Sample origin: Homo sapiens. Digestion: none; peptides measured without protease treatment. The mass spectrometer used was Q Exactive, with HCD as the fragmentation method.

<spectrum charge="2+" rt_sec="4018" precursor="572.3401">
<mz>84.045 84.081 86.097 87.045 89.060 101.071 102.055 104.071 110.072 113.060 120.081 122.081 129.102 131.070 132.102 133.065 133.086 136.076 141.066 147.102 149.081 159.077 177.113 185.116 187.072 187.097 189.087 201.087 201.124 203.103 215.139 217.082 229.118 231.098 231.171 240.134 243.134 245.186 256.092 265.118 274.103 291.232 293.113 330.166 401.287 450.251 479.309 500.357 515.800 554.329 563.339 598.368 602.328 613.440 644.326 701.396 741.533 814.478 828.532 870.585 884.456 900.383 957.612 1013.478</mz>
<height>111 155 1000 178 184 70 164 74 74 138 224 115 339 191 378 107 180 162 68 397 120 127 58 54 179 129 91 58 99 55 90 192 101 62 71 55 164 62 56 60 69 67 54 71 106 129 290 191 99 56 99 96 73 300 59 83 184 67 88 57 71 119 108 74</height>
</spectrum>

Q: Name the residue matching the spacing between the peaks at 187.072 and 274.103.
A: The distance between the peaks is 87.031, which fits the residue mass of serine (S), 87.032.

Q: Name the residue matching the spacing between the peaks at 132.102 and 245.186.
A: The spacing comes out at 113.084. That corresponds to leucine or isoleucine (L/I), residue mass 113.084.

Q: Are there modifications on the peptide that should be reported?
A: The answer is no.

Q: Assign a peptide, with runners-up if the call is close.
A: GESEKLVRLL
Match confidence: confident
Other possibilities: none

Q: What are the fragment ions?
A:
86.097	L/I immonium
132.102	y1
613.440	y5
479.309	y8²⁺
500.357	y4
741.533	y6
187.072	b2
102.055	E immonium
84.081	K-NH3 immonium
450.251	b8²⁺
159.077	a2
84.045	E-H2O immonium
957.612	y8
401.287	y3
563.339	precursor-H2O²⁺
274.103	b3
245.186	y2
644.326	b6
870.585	y7
256.092	b3-H2O

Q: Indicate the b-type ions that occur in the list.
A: b2, b3, b6 and b8.

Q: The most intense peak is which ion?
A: m/z 86.097 = L/I immonium; the immonium ion of leucine or isoleucine.

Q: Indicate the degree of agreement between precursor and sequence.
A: Compared with the calculated m/z (572.3402), the error amounts to -0.2 ppm.